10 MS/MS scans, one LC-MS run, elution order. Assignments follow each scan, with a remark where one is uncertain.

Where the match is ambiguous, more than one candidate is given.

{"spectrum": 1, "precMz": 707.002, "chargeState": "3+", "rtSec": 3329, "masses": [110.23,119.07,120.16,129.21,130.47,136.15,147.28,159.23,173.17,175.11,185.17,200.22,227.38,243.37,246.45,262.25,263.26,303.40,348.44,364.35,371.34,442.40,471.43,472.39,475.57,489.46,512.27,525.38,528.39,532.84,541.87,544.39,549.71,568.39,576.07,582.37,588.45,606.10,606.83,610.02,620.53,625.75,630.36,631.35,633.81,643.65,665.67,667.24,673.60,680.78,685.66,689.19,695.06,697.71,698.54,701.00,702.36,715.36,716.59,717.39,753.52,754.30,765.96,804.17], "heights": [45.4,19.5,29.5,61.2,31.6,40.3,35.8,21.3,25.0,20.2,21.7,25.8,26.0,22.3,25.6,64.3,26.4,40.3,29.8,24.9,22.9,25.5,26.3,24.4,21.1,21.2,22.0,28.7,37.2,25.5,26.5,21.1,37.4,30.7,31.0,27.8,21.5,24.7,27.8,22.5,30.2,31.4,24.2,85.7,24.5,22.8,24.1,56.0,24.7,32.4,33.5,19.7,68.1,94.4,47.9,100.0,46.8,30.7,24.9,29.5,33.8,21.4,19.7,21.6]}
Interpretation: TC(cam)IHTFFDHQDQVWGVK isolated at M+1
Reliability: 80%
Next best: TC(cam)IHTFFDHQ(deam)DQVWGVK 10%
Source protein: Superkiller complex protein 8 (Skic8, Q9ERF3); Residues: 265-281; Taxon: Mus musculus; Precursor neutral mass: 2117.984 Da (M+1 peak)
Peaks accounted for for the first candidate:
- y1, 147.28
- y2, 246.45
- y3, 303.40
- y4, 489.46
- y5, 588.45
- y12++, 753.52
- y13++, 804.17
- y14+++, 582.37
- b2, 262.25
- b4, 512.27
- b12++, 765.96
- y1-H2O, 129.21
- y4-H2O or y8-H2O++, 471.43
- parent-H2O+++, 701.00
- immonium H, 110.23
- immonium F, 120.16
- immonium W, 159.23

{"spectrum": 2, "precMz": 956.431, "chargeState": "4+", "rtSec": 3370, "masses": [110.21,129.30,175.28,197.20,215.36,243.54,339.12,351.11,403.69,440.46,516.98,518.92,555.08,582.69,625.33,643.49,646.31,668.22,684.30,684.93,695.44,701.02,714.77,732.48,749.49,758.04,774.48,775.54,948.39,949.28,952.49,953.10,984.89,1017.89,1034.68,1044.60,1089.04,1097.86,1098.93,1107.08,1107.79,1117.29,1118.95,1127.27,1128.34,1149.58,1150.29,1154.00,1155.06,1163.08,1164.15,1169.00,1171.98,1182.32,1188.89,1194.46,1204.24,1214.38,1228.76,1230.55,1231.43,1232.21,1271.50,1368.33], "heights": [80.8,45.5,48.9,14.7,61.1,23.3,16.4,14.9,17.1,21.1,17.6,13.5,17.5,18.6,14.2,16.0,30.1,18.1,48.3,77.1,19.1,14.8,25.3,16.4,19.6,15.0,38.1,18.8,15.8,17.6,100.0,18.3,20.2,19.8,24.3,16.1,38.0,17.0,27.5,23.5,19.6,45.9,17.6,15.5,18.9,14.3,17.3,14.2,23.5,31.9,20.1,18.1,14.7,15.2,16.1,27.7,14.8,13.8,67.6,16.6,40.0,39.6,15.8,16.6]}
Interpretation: ELNSNHDGADETSEKEQQEAIEHIDEVQNEIDR isolated at M+1
Reliability: 85%
Next best: -
Cleavages seen: 10 of 32; Source protein: Isoform 2 of Protein SET (Set, Q9EQU5-2); Residues: 12-44; Taxon: Mus musculus; Precursor neutral mass: 3821.695 Da (M+1 peak)
Peaks accounted for:
- y1, 175.28
- y5, 646.31
- y6, 774.48
- y9, 1117.29
- y10, 1230.55
- y11++, 684.30
- y28+++, 1089.04
- y29+++, 1127.27
- b6, 695.44
- b20++, 1107.08
- a2, 215.36
- immonium H, 110.21
- y6 iso1, 775.54

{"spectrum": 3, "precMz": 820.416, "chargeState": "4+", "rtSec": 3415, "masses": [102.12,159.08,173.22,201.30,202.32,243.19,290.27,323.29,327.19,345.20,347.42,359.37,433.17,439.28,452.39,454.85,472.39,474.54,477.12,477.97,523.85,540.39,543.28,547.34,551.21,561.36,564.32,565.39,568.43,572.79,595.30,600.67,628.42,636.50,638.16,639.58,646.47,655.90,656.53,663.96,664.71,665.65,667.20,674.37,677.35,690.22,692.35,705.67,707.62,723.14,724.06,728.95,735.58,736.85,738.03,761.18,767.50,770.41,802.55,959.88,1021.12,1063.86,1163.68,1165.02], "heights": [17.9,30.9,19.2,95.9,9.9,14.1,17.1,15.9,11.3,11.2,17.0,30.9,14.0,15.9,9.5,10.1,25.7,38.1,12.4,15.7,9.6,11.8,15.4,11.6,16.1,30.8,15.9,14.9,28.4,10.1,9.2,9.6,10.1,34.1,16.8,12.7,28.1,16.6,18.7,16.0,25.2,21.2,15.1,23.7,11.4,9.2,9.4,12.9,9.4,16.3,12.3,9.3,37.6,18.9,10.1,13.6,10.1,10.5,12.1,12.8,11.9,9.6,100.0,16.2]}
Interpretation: TAWLQGGLAHKPAPEEAPPDEEPPKEVLAEA isolated at M+1
Reliability: 55%
Next best: -
Precursor neutral mass: 3277.635 Da (M+1 peak)
Peaks accounted for:
- y3, 290.27
- y12++, 663.96
- y14++, 761.18
- b2, 173.22
- b3, 359.37
- b4, 472.39
- immonium W, 159.08

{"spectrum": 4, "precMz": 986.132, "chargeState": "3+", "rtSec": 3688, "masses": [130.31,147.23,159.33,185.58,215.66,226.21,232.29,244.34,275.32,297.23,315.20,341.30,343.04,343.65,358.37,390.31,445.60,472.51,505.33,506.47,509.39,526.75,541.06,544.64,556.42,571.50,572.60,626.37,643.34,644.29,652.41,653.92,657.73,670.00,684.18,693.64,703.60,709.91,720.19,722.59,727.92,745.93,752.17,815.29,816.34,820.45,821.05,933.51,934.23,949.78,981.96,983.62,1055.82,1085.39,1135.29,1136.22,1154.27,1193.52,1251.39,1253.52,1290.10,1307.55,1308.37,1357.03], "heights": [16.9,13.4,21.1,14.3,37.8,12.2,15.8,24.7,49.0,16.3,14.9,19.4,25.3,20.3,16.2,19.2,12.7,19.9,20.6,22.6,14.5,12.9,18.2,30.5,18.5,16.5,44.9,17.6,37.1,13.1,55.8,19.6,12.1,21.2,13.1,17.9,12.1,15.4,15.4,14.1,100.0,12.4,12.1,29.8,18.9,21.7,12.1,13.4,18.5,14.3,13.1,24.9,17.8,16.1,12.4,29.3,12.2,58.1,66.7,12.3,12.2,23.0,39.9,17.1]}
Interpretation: VDQNDNTSLQWSNPAQQTLYFDDKK isolated at M+1
Reliability: 30%
Next best: VDQNDNTSLQWSNPAQQ(deam)TLYFDDKK 25%; VDQNDNTSLQWSNPAQ(deam)QTLYFDDKK 25%
Precursor neutral mass: 2955.374 Da (M+1 peak)
Peaks accounted for for the first candidate:
- y1, 147.23
- y2, 275.32
- y3, 390.31
- y4, 505.33
- y5, 652.41
- y6, 815.29
- y10++, 643.34
- y18++, 1085.39
- y22++, 1307.55
- b3, 343.04
- b5, 572.60
- b13++, 752.17
- a3, 315.20
- immonium W, 159.33
- y6 iso1, 816.34

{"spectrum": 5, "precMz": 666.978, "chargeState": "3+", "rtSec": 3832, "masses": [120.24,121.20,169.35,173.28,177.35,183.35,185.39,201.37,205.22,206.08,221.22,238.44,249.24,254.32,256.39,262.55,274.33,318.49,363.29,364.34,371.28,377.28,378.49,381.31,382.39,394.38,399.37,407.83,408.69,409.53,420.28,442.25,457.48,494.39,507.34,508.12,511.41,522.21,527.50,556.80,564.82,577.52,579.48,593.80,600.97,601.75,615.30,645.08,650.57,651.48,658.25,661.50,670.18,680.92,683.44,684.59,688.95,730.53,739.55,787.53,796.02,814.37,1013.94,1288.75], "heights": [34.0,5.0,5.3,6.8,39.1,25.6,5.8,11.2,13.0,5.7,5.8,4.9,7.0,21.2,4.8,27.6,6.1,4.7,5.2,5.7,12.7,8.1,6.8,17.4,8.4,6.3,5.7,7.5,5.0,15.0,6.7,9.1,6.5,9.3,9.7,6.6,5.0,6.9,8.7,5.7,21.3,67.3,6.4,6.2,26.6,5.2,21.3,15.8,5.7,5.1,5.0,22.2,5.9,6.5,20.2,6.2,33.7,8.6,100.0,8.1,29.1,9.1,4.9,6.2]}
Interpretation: GFGFITFTN(deam)PEHASDAMR
Reliability: 85%
Next best: -
Cleavages seen: 11 of 17; Source protein: RNA-binding protein 3 (Rbm3, O89086); Residues: 48-65; Taxon: Mus musculus; Precursor neutral mass: 1997.912 Da
Peaks accounted for:
- y5, 579.48
- y6, 650.57
- y7, 787.53
- y9++, 507.34
- y10++, 564.82
- y11++, 615.30
- y12++, 688.95
- y13++, 739.55
- y14++, 796.02
- b2, 205.22
- b3, 262.55
- b4, 409.53
- y13-H2O++, 730.53
- a2, 177.35
- y3 or y10+++, 377.28
- immonium F, 120.24

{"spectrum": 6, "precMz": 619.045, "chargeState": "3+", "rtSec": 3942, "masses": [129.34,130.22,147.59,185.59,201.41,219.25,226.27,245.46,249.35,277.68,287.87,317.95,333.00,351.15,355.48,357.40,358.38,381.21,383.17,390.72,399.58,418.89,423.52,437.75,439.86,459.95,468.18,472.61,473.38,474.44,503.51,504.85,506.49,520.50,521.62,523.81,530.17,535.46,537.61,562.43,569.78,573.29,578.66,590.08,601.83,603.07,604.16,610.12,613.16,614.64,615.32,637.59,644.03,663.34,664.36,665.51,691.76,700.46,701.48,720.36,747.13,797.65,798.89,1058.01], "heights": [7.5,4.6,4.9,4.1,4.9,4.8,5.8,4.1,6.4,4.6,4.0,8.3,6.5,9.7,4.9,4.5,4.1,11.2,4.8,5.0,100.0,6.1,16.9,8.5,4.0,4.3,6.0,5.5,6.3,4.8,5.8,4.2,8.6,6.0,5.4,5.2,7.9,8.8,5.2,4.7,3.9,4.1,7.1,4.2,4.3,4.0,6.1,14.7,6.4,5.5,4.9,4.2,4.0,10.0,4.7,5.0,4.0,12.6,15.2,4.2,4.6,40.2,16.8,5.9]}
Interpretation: KPPVLQPLALPPELSVR isolated at M+1
Reliability: 65%
Next best: KPPVLQ(deam)PLALPPELSVR 25%
Deamidation and a 13C precursor both add about 1 Da.
Source protein: Phosphoribosylformylglycinamidine synthase (Pfas, Q5SUR0); Residues: 645-661; Taxon: Mus musculus; Precursor neutral mass: 1854.113 Da (M+1 peak)
Peaks accounted for for the first candidate:
- y6, 700.46
- y6++, 351.15
- y7, 797.65
- y7++, 399.58
- b2, 226.27
- b5, 535.46
- b6, 663.34
- b7++, 381.21
- b8++, 437.75
- b6 iso1, 664.36

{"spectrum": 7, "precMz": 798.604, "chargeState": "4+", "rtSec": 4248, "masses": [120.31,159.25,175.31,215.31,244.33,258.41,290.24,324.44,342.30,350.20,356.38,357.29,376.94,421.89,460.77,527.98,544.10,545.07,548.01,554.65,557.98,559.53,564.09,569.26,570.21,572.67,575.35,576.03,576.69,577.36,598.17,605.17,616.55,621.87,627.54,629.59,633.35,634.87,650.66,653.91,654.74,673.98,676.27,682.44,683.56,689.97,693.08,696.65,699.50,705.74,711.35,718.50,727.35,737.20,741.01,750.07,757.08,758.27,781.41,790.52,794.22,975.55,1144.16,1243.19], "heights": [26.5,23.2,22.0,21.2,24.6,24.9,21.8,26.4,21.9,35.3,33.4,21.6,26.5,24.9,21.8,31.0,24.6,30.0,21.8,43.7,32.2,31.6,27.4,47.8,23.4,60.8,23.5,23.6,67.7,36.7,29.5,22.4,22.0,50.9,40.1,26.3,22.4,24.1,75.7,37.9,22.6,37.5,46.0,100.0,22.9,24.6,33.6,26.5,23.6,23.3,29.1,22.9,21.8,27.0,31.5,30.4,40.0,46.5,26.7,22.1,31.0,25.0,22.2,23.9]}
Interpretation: HWMNLC(cam)EDGVTSVFEMGAHFSQSVEHR isolated at M+1
Reliability: 80%
Next best: HWMN(deam)LC(cam)EDGVTSVFEMGAHFSQSVEHR 10%; HWMNLC(cam)EDGVTSVFEMGAHFSQ(deam)SVEHR 5%
Deamidation and a 13C precursor both add about 1 Da.
Source protein: Interphotoreceptor matrix proteoglycan 2 (Impg2, Q80XH2); Residues: 129-155; Taxon: Mus musculus; Precursor neutral mass: 3190.387 Da (M+1 peak)
Peaks accounted for for the first candidate:
- y1, 175.31
- y5, 627.54
- y9++, 564.09
- y13++, 758.27
- y14+++, 554.65
- y17+++, 650.66
- y20+++, 741.01
- b2, 324.44
- b4, 569.26
- b5, 682.44
- b8++, 544.10
- b9++, 572.67
- b10++, 621.87
- b6++ or y7++, 421.89
- parent-H2O++++, 794.22
- immonium F, 120.31
- immonium W, 159.25
- b4 iso1, 570.21
- b5 iso1, 683.56

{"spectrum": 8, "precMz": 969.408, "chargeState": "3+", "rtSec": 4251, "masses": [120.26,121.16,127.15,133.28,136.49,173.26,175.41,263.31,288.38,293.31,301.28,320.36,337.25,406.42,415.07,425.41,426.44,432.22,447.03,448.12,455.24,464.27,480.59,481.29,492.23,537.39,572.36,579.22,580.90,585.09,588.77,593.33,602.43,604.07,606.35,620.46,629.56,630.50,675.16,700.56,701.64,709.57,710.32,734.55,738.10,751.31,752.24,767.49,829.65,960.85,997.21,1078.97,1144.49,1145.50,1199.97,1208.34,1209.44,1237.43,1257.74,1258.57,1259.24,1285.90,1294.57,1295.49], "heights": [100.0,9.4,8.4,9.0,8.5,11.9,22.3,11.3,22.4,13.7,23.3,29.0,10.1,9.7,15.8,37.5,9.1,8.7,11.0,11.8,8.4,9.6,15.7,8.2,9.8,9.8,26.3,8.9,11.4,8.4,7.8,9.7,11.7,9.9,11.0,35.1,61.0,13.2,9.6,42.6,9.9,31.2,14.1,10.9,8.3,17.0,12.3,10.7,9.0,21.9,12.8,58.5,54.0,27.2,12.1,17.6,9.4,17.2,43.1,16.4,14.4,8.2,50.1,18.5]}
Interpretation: GDFN(deam)GQMYETTEDC(cam)PSIMEQFHLR
Reliability: 85%
Next best: GDFNGQ(deam)MYETTEDC(cam)PSIMEQFHLR 10%
These differ only in where the modification sits.
Cleavages seen: 15 of 23; Source protein: Gamma-crystallin S (Crygs, O35486); Residues: 102-125; Taxon: Mus musculus; Precursor neutral mass: 2905.202 Da
Peaks accounted for for the first candidate:
- y1, 175.41
- y2, 288.38
- y3, 425.41
- y4, 572.36
- y5, 700.56
- y6, 829.65
- y7, 960.85
- y10, 1257.74
- y10++, 629.56
- y11++, 709.57
- y16++, 997.21
- y17++, 1078.97
- y19++, 1208.34
- b2, 173.26
- b3, 320.36
- b5, 492.23
- b6, 620.46
- b7, 751.31
- b6-H2O, 602.43
- b10 or y18++, 1144.49
- immonium F, 120.26
- y3 iso1, 426.44
- y5 iso1, 701.64
- y10 iso1, 1258.57

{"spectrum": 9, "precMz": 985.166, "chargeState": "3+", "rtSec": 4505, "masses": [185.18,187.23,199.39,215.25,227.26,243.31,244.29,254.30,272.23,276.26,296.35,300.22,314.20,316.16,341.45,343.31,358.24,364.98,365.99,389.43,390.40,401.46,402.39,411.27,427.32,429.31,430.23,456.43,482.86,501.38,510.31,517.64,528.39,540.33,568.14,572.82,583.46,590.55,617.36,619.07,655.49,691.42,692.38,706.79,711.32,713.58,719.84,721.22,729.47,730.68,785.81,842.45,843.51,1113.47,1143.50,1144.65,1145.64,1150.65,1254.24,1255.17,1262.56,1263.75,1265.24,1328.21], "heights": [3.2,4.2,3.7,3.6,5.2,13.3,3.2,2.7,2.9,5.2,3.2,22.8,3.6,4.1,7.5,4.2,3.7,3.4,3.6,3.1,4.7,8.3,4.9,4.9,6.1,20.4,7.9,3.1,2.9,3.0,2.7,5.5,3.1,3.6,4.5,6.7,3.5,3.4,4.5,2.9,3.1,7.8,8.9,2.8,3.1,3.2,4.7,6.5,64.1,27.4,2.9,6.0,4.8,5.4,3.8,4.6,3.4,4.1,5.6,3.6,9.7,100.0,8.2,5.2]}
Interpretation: ADLEPESFRPNLSDPSELLLPDQIEK isolated at M+1
Reliability: 85%
Next best: -
Cleavages seen: 8 of 25; Source protein: Oxidation resistance protein 1 (Oxr1, Q4KMM3); Residues: 689-714; Taxon: Mus musculus; Precursor neutral mass: 2952.476 Da (M+1 peak)
Peaks accounted for:
- y2, 276.26
- y3, 389.43
- y6, 729.47
- y12++, 691.42
- y22++, 1262.56
- b2, 187.23
- b3, 300.22
- b4, 429.31
- b6, 655.49
- b4-H2O, 411.27
- a3, 272.23
- b4 iso1, 430.23

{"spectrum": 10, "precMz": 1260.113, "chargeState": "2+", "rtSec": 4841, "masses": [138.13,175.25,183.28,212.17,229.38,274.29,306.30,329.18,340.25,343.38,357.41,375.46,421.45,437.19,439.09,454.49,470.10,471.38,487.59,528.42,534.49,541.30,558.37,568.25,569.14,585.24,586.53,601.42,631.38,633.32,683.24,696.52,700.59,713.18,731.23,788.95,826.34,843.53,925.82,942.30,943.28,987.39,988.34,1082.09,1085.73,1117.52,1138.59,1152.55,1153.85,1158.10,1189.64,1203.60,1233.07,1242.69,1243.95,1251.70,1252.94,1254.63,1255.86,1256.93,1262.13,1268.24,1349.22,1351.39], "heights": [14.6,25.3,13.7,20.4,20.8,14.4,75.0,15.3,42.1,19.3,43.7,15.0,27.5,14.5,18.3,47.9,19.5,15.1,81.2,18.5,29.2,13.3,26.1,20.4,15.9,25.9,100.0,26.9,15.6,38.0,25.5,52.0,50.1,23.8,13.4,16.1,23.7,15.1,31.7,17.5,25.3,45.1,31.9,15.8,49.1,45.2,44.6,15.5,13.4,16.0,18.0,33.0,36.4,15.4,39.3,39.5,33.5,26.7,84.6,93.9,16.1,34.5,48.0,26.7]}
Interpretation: IENPNQFVPLYTDPQEVLDMR isolated at M+1
Reliability: 85%
Next best: -
Cleavages seen: 15 of 20; Source protein: Beta-adducin (Add2, Q9QYB8); Residues: 479-499; Taxon: Mus musculus; Precursor neutral mass: 2518.211 Da (M+1 peak)
Peaks accounted for:
- y1, 175.25
- y2, 306.30
- y3, 421.45
- y4, 534.49
- y5, 633.32
- y8, 987.39
- y10, 1203.60
- y13++, 788.95
- y19++, 1138.59
- b3, 357.41
- b4, 454.49
- b5, 568.25
- b6, 696.52
- b7, 843.53
- b10, 1152.55
- b3-NH3, 340.25
- b4-NH3, 437.19
- b7-NH3, 826.34
- a3, 329.18
- y8 iso1, 988.34

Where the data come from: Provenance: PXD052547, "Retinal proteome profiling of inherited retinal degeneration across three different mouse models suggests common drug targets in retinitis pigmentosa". This one is from Mus musculus. The sample: material: retina; genotype: RhoP23H/WT heterozygous; health: retinitis pigmentosa model (autosomal dominant). Protein digestion was performed with trypsin. Instrument: Orbitrap Fusion Lumos, HCD. The fragment scans are low resolution (about ±0.5 m/z).